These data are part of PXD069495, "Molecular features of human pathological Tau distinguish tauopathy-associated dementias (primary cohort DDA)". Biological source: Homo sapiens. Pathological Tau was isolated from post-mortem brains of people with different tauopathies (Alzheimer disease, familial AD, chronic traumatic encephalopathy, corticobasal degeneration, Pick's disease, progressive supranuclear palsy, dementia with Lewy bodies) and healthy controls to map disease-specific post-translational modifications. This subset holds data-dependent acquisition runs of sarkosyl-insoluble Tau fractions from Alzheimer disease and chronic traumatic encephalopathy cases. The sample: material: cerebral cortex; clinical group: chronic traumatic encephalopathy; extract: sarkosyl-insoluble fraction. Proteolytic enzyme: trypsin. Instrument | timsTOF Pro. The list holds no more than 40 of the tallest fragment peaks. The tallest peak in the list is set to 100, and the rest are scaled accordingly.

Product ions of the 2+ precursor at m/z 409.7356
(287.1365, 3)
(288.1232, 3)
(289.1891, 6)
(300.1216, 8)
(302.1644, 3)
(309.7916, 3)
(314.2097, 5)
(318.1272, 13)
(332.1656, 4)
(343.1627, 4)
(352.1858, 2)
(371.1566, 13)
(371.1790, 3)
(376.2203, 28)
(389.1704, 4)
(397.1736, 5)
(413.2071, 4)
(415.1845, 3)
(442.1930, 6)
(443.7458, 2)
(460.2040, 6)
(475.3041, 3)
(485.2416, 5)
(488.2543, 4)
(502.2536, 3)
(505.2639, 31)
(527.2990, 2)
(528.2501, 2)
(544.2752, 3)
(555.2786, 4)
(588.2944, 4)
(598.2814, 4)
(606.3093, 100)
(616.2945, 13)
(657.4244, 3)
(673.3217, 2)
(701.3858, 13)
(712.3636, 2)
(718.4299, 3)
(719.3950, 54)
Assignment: VLTESAAK [almost certain]
Calculated mass: 817.4545 Da
Error: +2.6 ppm
Backbone bonds with an ion: 5 of 7
Precursor neutral mass: 817.457 Da
Stretches of unproven order: A6-K8
Marked peaks: y(3)+ 289.1891, b(3)+ 314.2097, y(4)+ 376.2203, internal TESA 389.1704, y(5)+ 505.2639, y(6)-H2O+ 588.2944, y(6)+ 606.3093, y(7)-H2O+ 701.3858, y(7)+ 719.3950